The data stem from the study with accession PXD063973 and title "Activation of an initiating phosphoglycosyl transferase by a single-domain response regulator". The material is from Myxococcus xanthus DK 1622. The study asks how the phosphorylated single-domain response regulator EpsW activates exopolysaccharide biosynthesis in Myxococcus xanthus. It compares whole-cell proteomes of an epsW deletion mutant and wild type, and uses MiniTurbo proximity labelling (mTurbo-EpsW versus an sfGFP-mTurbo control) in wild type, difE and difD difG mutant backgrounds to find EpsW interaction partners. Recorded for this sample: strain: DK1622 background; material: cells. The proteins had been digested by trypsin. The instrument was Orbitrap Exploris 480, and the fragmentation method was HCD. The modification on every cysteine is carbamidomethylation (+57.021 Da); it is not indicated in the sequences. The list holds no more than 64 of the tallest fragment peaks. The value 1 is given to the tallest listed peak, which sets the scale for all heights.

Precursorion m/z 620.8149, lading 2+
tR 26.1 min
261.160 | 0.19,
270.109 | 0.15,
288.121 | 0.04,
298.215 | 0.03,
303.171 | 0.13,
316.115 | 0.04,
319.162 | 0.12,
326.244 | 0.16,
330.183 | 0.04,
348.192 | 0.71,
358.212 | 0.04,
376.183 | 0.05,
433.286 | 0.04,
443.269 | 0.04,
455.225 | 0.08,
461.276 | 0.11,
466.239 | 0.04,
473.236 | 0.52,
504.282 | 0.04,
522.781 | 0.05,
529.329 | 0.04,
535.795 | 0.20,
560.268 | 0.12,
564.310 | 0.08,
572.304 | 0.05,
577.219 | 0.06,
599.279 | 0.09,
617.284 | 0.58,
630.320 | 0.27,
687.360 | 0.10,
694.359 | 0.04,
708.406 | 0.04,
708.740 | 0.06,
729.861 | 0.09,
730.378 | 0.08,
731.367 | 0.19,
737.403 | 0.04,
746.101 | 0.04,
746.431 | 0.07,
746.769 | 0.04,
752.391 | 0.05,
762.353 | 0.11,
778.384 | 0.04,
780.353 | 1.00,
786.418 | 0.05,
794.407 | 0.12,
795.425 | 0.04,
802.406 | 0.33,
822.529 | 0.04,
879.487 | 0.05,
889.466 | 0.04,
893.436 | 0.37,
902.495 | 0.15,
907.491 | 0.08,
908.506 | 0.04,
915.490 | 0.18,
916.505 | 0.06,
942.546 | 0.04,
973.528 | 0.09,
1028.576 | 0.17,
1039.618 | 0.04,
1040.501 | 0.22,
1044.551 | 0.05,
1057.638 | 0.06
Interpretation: SLFLYGSPGN(deam)GK
Assignment confidence: highly likely
Other contenders: n/a
Protein: ATPase AAA-type core domain-containing protein (MXAN_2986, Q1D828) | Organism: Myxococcus xanthus | Precursor neutral mass: 1239.615 Da | Order not fixed by the main ion series: S1-L2, N10-K12
Ion assignments: 261.160 = int. LF | 270.109 = int. PGN(deam) | 319.162 = y3 | 330.183 = b3-H2O | 348.192 = b3 | 376.183 = y4 | 443.269 = b4-H2O | 461.276 = b4 | 473.236 = y5 | 560.268 = y6 | 599.279 = y7-H2O | 617.284 = y7 | 780.353 = y8 | 893.436 = y9 | 1040.501 = y10